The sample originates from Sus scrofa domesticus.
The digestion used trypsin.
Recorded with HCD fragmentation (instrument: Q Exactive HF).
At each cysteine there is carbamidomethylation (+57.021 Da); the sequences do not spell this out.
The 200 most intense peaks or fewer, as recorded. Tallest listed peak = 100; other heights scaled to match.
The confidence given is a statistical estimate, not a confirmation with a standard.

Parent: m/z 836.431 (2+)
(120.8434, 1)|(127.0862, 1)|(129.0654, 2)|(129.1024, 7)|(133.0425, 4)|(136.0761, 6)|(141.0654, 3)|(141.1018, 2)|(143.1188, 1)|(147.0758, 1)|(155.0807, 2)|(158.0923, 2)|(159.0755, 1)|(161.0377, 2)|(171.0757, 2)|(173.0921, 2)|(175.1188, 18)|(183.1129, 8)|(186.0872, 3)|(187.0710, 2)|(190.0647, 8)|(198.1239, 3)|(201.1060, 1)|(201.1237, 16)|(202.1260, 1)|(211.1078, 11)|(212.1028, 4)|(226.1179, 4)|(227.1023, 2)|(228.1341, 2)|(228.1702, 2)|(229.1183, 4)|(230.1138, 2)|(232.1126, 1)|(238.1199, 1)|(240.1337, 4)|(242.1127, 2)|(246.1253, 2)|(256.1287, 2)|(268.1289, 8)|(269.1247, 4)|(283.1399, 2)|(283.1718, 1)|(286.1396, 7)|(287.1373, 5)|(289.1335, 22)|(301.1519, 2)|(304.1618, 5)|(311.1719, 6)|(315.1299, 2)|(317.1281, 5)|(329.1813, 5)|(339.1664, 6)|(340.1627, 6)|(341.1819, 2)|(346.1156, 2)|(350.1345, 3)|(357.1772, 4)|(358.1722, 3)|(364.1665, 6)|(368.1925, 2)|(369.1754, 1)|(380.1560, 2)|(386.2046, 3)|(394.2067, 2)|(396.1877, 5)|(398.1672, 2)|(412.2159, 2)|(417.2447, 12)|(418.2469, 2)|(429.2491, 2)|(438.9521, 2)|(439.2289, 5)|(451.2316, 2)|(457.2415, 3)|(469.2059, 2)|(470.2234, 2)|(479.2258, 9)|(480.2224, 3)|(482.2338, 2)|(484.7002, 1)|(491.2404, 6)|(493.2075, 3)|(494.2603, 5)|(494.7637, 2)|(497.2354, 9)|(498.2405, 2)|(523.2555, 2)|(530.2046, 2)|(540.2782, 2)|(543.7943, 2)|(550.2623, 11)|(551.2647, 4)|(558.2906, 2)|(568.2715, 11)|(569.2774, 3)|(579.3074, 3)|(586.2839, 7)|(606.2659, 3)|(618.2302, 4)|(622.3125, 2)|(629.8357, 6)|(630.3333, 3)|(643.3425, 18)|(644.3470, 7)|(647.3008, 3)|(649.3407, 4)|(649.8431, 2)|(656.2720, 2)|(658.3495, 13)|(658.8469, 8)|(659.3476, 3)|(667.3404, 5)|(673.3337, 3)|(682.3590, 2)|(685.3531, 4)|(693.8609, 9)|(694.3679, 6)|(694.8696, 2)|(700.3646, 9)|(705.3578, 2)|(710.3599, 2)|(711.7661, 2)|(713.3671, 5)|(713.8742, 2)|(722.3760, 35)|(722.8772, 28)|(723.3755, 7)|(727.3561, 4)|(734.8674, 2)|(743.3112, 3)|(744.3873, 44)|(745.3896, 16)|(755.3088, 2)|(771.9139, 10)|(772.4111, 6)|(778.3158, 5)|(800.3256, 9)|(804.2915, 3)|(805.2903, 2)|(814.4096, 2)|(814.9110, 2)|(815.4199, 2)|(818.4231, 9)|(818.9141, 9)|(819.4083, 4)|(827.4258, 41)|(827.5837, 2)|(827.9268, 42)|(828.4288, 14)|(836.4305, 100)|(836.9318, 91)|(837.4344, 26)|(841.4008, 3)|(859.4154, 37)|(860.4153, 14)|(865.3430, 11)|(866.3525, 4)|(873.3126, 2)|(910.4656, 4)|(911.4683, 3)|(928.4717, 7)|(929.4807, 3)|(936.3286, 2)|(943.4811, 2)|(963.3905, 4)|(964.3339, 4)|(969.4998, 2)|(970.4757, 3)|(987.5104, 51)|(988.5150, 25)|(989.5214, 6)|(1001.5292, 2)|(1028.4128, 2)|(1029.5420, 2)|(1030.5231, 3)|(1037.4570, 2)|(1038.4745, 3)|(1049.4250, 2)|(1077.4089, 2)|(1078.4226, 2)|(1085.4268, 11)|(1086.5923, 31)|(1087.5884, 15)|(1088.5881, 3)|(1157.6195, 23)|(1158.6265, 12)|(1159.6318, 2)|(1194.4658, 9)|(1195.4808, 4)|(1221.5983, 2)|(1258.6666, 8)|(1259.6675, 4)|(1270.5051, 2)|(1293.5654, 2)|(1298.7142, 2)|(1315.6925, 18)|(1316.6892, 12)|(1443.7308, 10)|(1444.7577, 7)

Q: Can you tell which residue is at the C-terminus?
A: Arginine, i.e. R.

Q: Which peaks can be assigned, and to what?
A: 129.0654 [int. GA]; 141.0654 [int. GT-H2O]; 155.0807 [int. TA-H2O]; 158.0923 [y1-NH3]; 159.0755 [int. GT]; 173.0921 [int. TA]; 175.1188 [y1]; 186.0872 [int. GAG]; 201.1237 [a2]; 202.1260 [a2 isotope]; 211.1078 [b2-H2O]; 212.1028 [int. AGT-H2O]; 227.1023 [int. PE]; 228.1341 [int. VGA]; 228.1702 [int. VK]; 229.1183 [b2]; 230.1138 [int. AGT]; 268.1289 [b3-H2O]; 286.1396 [b3]; 287.1373 [y2-NH3]; 301.1519 [int. AGTA]; 304.1618 [y2]; 329.1813 [a4]; 339.1664 [b4-H2O]; 357.1772 [b4]; 396.1877 [b5-H2O]; 417.2447 [y3]; 418.2469 [y3 isotope]; 494.2603 [y8++]; 494.7637 [y8++ isotope]; 497.2354 [b6-H2O]; 498.2405 [b6-H2O isotope]; 543.7943 [y9++]; 558.2906 [a7]; 568.2715 [b7-H2O]; 569.2774 [b7-H2O isotope]; 579.3074 [y10++]; 586.2839 [b7]; 629.8357 [y11++]; 630.3333 [y11++ isotope]; 643.3425 [y5]; 644.3470 [y5 isotope]; 649.3407 [y12-H2O++]; 649.8431 [y12-H2O++ isotope]; 658.3495 [y12++]; 658.8469 [y12++ isotope]; 659.3476 [y12++ 2nd isotope]; 667.3404 [b8-H2O]; 685.3531 [b8]; 693.8609 [y13++]; 694.3679 [y13++ isotope]; 694.8696 [y13++ 2nd isotope]; 713.3671 [y14-H2O++]; 713.8742 [y14-H2O++ isotope]; 722.3760 [y14++]; 722.8772 [y14++ isotope]; 723.3755 [y14++ 2nd isotope]; 727.3561 [y6-NH3]; 744.3873 [y6]; 745.3896 [y6 isotope]; 771.9139 [y15++]; 772.4111 [y15++ isotope]; 827.4258 [prec-H2O++]; 827.9268 [prec-H2O++ isotope]; 828.4288 [prec-H2O++ 2nd isotope]; 836.4305 [prec++]; 836.9318 [prec++ isotope]; 837.4344 [prec++ 2nd isotope]; 841.4008 [y7-H2O]; 859.4154 [y7]; 860.4153 [y7 isotope]; 910.4656 [b10-H2O]; 911.4683 [b10-H2O isotope]; 928.4717 [b10]; 929.4807 [b10 isotope]; 969.4998 [y8-H2O]; 970.4757 [y8-NH3]; 987.5104 [y8]; 988.5150 [y8 isotope]; 989.5214 [y8 2nd isotope]; 1086.5923 [y9]; 1087.5884 [y9 isotope]; 1088.5881 [y9 2nd isotope]; 1157.6195 [y10]; 1158.6265 [y10 isotope]; 1159.6318 [y10 2nd isotope]; 1258.6666 [y11]; 1259.6675 [y11 isotope]; 1315.6925 [y12]; 1316.6892 [y12 isotope]; 1443.7308 [y14]

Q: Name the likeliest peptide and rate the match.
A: EVGAGTAVKDTPEIER
P(correct): 99%
Likely interfering peptide: GRCEDGECICNAGYSGDDCGVR (3+), giving 491.2404 [y4]; 606.2659 [y5]; 618.2302 [b5]; 778.3158 [y7]; 804.2915 [b7]; 865.3430 [y8]; 1028.4128 [y9]; 1077.4089 [b9]; 1085.4268 [y10]; 1270.5051 [y12]